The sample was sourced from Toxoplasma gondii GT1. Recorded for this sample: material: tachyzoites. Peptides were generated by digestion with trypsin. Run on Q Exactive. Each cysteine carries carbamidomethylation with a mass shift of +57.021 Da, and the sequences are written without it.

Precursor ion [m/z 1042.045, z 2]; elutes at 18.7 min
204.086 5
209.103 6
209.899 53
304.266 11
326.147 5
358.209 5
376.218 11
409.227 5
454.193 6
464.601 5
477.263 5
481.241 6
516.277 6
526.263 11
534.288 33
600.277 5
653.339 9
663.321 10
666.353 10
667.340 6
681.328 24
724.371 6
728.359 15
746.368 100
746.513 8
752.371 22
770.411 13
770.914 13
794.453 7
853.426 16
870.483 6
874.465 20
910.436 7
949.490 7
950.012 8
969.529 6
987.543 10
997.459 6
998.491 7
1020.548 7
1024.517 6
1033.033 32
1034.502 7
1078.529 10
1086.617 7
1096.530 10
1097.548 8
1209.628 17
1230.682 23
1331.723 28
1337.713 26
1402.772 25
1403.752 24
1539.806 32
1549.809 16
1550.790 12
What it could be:
1. GQSATVHATGSVLKPDGTTQK (prob. 0.99)
PTMs: none | Cleavages seen: 14 of 20 | Organism: Toxoplasma gondii | Measured neutral mass: 2082.075 Da
What each peak is:
y3 376.218
y4 477.263
y5 534.288
y7 746.368
y8 874.465
y9 987.543
y10 1086.617
y12 1230.682
y13 1331.723
y13²⁺ 666.353
y14 1402.772
y15 1539.806
y15²⁺ 770.411
y17²⁺ 870.483
y19²⁺ 949.490
b7 681.328
b8 752.371
b9 853.426
b10 910.436
b11 997.459
b12 1096.530
b13 1209.628
b14 1337.713
b16 1549.809
y3-H2O 358.209
y5-H2O 516.277
y7-H2O 728.359
y9-H2O 969.529
b4-H2O 326.147
b6-H2O 526.263
b7-H2O 663.321
b12-H2O 1078.529
a7 653.339
a8 724.371
precursor-H2O²⁺ 1033.033
internal HA 209.103
y15²⁺ isotope 770.914